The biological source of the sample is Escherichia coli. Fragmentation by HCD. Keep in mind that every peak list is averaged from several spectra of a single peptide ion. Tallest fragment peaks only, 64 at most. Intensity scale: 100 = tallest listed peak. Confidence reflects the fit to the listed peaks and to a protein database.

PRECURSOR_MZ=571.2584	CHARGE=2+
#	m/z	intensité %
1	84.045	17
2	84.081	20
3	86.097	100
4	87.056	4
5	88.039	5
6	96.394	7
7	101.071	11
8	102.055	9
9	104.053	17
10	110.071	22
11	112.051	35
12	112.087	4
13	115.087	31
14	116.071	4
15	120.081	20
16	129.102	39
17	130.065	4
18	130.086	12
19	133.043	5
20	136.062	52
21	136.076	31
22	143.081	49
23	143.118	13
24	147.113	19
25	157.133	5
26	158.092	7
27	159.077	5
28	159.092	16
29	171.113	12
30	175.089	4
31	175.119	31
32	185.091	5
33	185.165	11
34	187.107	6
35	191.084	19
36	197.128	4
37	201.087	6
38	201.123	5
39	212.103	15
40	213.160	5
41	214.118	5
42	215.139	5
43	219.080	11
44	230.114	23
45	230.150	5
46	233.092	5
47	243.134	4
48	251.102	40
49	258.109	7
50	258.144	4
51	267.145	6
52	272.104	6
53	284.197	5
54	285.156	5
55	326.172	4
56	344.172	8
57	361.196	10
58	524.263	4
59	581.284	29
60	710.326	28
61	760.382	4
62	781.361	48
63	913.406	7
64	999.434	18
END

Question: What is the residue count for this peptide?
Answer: It has 10 residues.

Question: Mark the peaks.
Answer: 84.05 [immonium E-18] | 102.06 [immonium E] | 104.05 [immonium M] | 112.09 [immonium R-17] | 115.09 [a2] | 136.08 [immonium Y] | 143.08 [b2] | 158.09 [y1-17] | 159.09 [immonium W] | 175.12 [y1] | 212.10 [b3-18] | 230.11 [b3] | 258.11 [internal AEG] | 344.17 [y2-17] | 361.20 [y2] | 524.26 [y3] | 581.28 [y4] | 710.33 [y5] | 781.36 [y6] | 999.43 [y8]

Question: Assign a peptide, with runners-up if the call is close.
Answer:
* AASMAEGYWR (99%)

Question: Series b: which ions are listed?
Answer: b2 and b3.

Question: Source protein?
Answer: 2-succinylbenzoate--CoA ligase (menE, P37353), residues 309 to 318.

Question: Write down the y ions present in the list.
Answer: y1, y2, y3, y4, y5, y6 and y8.